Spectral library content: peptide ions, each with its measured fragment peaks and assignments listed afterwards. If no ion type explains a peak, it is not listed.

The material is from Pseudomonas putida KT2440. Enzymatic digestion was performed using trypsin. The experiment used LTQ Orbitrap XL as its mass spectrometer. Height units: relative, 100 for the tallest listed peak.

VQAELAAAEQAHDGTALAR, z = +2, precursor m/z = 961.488
(228.134,63.7) <b2>
(299.171,10.6) <b3>
(428.217,9.8) <b4>
(588.345,37.8) <y6>
(840.432,10.8) <y8>
(847.918,35.9) <y17²⁺>
(911.467,25.3) <y9>
(952.494,9.0) <prec-H2O²⁺>
(1039.536,24.8) <y10>
(1168.565,53.4) <y11>
(1239.611,91.5) <y12>
(1310.638,100.0) <y13>
(1381.684,60.2) <y14>
(1494.781,10.1) <y15>
Match probability: 99%